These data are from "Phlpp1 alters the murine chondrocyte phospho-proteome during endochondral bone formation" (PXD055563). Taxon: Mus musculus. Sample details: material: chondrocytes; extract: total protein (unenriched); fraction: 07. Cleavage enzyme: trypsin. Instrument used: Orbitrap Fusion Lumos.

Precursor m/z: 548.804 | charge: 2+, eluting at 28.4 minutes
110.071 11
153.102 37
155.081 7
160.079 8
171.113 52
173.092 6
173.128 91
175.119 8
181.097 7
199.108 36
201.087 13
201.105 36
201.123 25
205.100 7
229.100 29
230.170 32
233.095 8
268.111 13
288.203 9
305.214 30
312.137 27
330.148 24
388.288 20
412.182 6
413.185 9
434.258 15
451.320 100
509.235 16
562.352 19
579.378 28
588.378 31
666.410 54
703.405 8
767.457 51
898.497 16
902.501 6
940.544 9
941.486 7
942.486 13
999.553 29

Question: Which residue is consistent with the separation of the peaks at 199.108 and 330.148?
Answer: That is a gap of 131.040, so it matches methionine (M) (residue mass 131.040).

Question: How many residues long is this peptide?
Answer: It contains 7 residues.

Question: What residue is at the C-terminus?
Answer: Lysine, i.e. K.

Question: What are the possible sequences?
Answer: TPMTSQK(+304.21) [95%]

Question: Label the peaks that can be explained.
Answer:
171.113  a2
181.097  b2-H2O
199.108  b2
201.105  int. PM-CO
205.100  int. MT-CO
229.100  int. PM
233.095  int. MT
305.214  cleaved tag
312.137  b3-H2O
330.148  b3
413.185  b4-H2O
451.320  y1
562.352  y2-NH3
579.378  y2
666.410  y3
767.457  y4
898.497  y5

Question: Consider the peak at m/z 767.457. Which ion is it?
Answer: The ion observed at m/z 767.457 is y4. It represents the last 4 residues (TSQK), charge 1+.

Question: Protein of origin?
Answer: Hydroxyacyl-coenzyme A dehydrogenase, mitochondrial (Hadh, Q61425), residues 186 to 192.

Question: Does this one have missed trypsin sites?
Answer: Zero.

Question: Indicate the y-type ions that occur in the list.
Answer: y1, y2, y3, y4 and y5.